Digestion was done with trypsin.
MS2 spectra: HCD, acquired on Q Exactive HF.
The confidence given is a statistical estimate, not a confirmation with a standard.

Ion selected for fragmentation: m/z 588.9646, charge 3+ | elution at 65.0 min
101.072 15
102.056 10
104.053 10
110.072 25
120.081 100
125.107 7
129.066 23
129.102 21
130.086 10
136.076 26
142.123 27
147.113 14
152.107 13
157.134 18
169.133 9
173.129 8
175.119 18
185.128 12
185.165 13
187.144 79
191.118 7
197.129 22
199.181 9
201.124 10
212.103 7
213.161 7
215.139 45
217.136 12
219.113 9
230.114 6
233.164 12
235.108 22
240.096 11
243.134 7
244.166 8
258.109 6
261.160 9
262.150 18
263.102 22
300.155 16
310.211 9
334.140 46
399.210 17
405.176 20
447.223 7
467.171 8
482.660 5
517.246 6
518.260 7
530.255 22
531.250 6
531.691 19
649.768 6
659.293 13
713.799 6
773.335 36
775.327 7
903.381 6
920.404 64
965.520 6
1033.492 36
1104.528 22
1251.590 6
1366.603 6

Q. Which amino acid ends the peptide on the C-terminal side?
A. Arginine, i.e. R.

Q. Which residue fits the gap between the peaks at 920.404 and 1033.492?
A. The distance between the peaks is 113.088, which fits the residue mass of leucine or isoleucine (L/I), 113.084.

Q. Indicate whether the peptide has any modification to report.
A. No, there is none to report.

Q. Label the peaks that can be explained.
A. [(175.119, "y1"), (262.150, "y2"), (399.210, "y3"), (530.255, "y4"), (659.293, "y5"), (773.335, "y6"), (920.404, "y7"), (1033.492, "y8"), (517.246, "y8^2"), (1104.528, "y9"), (1251.590, "y10"), (215.139, "b2"), (903.381, "y7-NH3"), (197.129, "b2-H2O"), (310.211, "b3-H2O"), (187.144, "a2"), (157.134, "internal IA-CO"), (185.128, "internal IA"), (191.118, "internal FA-CO"), (219.113, "internal FA"), (233.164, "internal LF-CO"), (235.108, "internal DF-CO"), (261.160, "internal LF"), (263.102, "internal DF"), (300.155, "internal IAD"), (334.140, "internal ADF"), (405.176, "internal ADFA"), (447.223, "internal IADF"), (102.056, "immonium E"), (104.053, "immonium M"), (110.072, "immonium H"), (120.081, "immonium F")]

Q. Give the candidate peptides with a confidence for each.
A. LTIADFALFNEMHSR, 0.99

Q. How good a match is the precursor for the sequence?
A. We calculate m/z 588.9628, so the error is +3.1 ppm.

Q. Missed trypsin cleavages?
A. There are none.

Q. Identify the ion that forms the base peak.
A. The ion at m/z 120.081 is immonium F, corresponding to the immonium ion of phenylalanine.